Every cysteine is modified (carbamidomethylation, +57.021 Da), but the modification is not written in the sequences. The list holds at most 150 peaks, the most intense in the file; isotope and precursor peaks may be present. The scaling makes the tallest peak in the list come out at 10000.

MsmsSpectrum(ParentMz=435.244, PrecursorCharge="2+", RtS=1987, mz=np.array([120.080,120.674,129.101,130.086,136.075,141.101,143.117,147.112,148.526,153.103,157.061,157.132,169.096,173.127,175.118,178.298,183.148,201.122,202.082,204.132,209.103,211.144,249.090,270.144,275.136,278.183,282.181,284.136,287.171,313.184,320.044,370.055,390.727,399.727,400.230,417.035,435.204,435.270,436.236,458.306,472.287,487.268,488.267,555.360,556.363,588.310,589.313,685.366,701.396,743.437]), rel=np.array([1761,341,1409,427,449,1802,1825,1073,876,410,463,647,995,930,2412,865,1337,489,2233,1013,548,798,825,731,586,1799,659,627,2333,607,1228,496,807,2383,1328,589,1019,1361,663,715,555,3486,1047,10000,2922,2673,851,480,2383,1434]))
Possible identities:
1) APLTPWGK (0.90)
Mods: none
Molecular formula: C42H64N10O10
Calculated monoisotopic mass: 868.4807 Da
Explained intensity: 33%
Cleavages seen: 6 of 7
Measured neutral mass: 868.473 Da
Residues whose order the peaks leave open: P5-W6
Fragment matches: y1 = 147.112; y2 = 204.132; y4 = 487.268; y5 = 588.310; y6 = 701.396; y7^2+ = 399.727; b2 = 169.096; b3 = 282.181; y1-18 = 129.101; y1-17 = 130.086; y7-18^2+ = 390.727; a2 = 141.101; y7^2+ isotope = 400.230; y4 isotope = 488.267; y5 isotope = 589.313

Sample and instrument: Digestion was done with trypsin. Instrument used: LTQ Orbitrap Elite. Fragmentation used: HCD.